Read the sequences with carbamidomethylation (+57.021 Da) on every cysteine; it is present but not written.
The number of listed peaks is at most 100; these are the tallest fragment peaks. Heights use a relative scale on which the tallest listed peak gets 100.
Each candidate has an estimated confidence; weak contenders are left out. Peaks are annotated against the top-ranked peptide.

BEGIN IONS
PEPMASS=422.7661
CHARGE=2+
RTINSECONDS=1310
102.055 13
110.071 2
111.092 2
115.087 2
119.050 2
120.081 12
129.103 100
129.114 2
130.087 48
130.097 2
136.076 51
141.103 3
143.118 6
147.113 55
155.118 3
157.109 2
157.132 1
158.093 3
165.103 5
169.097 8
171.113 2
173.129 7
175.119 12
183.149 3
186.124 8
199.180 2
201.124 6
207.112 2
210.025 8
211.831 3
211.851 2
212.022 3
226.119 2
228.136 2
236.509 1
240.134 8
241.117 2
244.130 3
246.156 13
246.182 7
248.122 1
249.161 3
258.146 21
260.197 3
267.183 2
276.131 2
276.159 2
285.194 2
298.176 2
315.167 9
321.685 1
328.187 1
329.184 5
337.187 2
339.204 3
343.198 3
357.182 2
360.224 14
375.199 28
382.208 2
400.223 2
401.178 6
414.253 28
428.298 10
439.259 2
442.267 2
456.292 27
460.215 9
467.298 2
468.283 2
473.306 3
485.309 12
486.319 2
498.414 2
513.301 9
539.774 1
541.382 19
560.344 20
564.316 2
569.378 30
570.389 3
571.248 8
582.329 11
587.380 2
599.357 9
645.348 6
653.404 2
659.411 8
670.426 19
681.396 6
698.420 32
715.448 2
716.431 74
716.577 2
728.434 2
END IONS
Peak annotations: 129.103 y1-H2O | 130.087 y1-NH3 | 147.113 y1 | 169.097 b2-NH3 | 186.124 b2 | 226.119 int. GVS-H2O | 244.130 int. GVS | 246.182 y2 | 267.183 b3-H2O | 285.194 b3 | 315.167 int. SIN | 343.198 y3-NH3 | 360.224 y3 | 414.253 precursor-NH3^2 | 467.298 b5-H2O | 468.283 b5-NH3 | 473.306 y4 | 485.309 b5 | 560.344 y5 | 582.329 b6-NH3 | 599.357 b6 | 659.411 y6 | 670.426 a7 | 681.396 b7-NH3 | 698.420 b7 | 716.431 y7
Top hit: KGVSINVK
P(correct): 99%
Calculated mass: 843.5178 Da; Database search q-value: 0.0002; From protein: (R)-2-hydroxy-4-methylpentanoate CoA-transferase (hadA, Q5U921); Location: 69-76; Precursor neutral mass: 843.518 Da

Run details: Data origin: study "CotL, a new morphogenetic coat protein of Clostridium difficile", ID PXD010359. The specimen is from Clostridioides difficile 630. Recorded for this sample: strain: 630; material: spores; extract: total spore proteins, urea 8 M. Proteins were digested with trypsin. Instrument = Q Exactive HF; fragmentation = HCD.